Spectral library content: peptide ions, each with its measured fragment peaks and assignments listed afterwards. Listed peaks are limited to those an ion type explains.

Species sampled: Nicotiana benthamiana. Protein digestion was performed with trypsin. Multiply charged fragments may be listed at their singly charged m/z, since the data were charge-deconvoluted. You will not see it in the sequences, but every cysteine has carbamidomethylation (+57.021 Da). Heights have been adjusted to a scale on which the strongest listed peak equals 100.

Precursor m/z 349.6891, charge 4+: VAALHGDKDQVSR
{110.072, 100} [immonium H]; {112.087, 10} [immonium R-NH3]; {143.118, 31} [a2]; {171.113, 12} [b2]; {175.119, 39} [y1]
{262.151, 31} [y2]; {310.114, 9} [HGD internal]; {361.219, 33} [y3]; {393.224, 8} [AALH internal]; {472.251, 14} [y4-NH3]
{489.278, 27} [y4]; {604.305, 19} [y5]; {732.401, 14} [y6]; {904.449, 59} [y8]; {1041.506, 63} [y9]
{1154.592, 6} [y10]; {1296.665, 8} [y12]
Chance of being right: 99%

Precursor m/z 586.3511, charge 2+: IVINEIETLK
{102.055, 3} [immonium E]; {129.102, 8} [y1-H2O]; {130.086, 4} [y1-NH3]; {147.113, 9} [y1]; {185.165, 100} [a2]
{187.144, 16} [TL-CO internal]; {197.129, 4} [TL-H2O internal]; {200.139, 16} [IN-CO internal]; {213.160, 59} [b2]; {215.139, 7} [TL internal]
{228.134, 15} [IN internal]; {243.134, 6} [EI internal]; {244.093, 5} [NE internal]; {339.166, 4} [INE-H2O internal]; {357.177, 16} [INE internal]
{361.244, 12} [y3]; {470.261, 3} [INEI internal]; {472.277, 3} [y4-H2O]; {486.219, 3} [NEIE internal]; {490.287, 13} [y4]
{569.325, 3} [b5]; {603.371, 14} [y5]; {732.414, 16} [y6]; {829.430, 5} [y7-NH3]; {846.457, 54} [y7]
{942.513, 3} [y8-NH3]; {959.541, 95} [y8]; {1058.610, 15} [y9]
Chance of being right: 99%